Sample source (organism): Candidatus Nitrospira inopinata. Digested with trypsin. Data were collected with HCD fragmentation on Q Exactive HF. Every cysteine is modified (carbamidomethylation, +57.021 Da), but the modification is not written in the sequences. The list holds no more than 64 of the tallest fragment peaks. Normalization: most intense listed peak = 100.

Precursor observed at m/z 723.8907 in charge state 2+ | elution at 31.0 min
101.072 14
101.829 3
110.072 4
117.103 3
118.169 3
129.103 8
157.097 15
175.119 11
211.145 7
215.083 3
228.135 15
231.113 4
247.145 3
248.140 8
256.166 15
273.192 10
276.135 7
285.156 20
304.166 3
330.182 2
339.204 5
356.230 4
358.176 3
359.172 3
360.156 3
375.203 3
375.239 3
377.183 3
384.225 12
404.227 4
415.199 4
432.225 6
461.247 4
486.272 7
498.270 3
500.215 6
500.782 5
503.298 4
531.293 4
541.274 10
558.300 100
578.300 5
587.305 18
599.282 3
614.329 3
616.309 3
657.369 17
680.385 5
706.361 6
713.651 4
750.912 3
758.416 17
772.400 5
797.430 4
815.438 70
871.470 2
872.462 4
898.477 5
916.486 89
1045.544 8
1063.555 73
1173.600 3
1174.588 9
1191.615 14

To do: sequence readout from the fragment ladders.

Precursor record: m/z 723.8907 | charge 2+ | neutral mass 1445.767 Da.

Series: y; read from: C-terminus; start: water plus a proton (19.018):
y1 175.119: +156.101 = R
y ion 404.227: +229.108 = a gap that fits Q + T (order open)
y ion 461.247: +57.020 = G
y ion 558.300: +97.053 = P
y ion 657.369: +99.069 = V
y ion 758.416: +101.047 = T
y ion 815.438: +57.022 = G
y ion 916.486: +101.048 = T
y ion 1063.555: +147.069 = F
y ion 1191.615: +128.060 = Q
Remainder from the last y ion to MH+: 255.16 = a gap that fits R + V (order open)

Here is the b series, read from the N-terminus and starting from a proton (1.007):
b ion 157.097: +156.090 = a gap that fits R, or G + V (order open)
b ion 256.166: +99.069 = V
b ion 384.225: +128.059 = Q
b ion 531.293: +147.068 = F

Sequence with mass gaps: <gap 156.090>VQFTGTVPG<gap 229.108>R.

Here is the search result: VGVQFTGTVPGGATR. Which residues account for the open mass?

The gap of 156.090 is VG, calculated 156.090.
The gap of 229.108 is GAT, calculated 229.106.
The whole peptide comes to 1445.763 Da, against 1445.767 measured.

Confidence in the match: firm
Fragment annotation:
ion	m/z
imm(Q)	101.072
a2	129.103
b2	157.097
y1	175.119
int(VQ)	228.135
int(QF-CO)	248.140
b3	256.166
int(QF)	276.135
int(GVQ)	285.156
a4	356.230
int(QFT-H2O)	359.172
int(VQF)	375.203
int(QFT)	377.183
b4	384.225
y4	404.227
int(GVQF)	432.225
y5	461.247
a5	503.298
b5	531.293
y6-NH3	541.274
y6	558.300
y12-H2O++	587.305
b6-H2O	614.329
y7	657.369
y8	758.416
b8-H2O	772.400
y9-H2O	797.430
y9	815.438
b9-H2O	871.470
y10-H2O	898.477
y10	916.486
y11-H2O	1045.544
y11	1063.555
y12-H2O	1173.600
y12-NH3	1174.588
y12	1191.615